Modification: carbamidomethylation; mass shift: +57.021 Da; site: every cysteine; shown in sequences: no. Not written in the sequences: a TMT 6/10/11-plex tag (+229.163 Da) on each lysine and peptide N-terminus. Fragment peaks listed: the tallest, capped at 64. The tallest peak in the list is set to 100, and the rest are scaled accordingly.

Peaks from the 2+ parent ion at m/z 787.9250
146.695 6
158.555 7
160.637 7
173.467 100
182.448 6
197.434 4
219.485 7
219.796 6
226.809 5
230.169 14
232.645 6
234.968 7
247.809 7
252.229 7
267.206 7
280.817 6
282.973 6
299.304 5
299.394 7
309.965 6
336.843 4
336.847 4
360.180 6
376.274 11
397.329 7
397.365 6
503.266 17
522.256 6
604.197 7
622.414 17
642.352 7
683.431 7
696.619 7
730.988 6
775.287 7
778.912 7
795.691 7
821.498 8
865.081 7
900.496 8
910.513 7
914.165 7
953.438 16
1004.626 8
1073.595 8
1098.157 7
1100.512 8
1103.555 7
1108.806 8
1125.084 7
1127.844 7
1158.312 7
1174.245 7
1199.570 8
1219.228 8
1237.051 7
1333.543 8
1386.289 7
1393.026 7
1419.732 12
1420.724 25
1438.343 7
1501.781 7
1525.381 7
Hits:
1. GTDATYDFVK: 0.95
Modified residues: only the fixed ones
Monoisotopic mass: 1573.8394 Da
Bonds covered: 5 of 9
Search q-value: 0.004
Protein's organism: Chaetomium thermophilum
Precursor neutral mass: 1573.835 Da
Residues the ladder does not order: G1-D3, A4-T5, Y6-D7
Annotation:
230.17 cleaved tag
376.27 y1
503.27 b3
622.41 y3
778.91 precursor-18^2
900.50 y5
953.44 b7
1100.51 b8
1199.57 b9

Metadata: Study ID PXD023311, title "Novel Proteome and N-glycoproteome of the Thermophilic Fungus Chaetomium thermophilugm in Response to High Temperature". This one is from Thermochaetoides thermophila. Proteolytic enzyme: trypsin. Which instrument and fragmentation? Q Exactive Plus and HCD.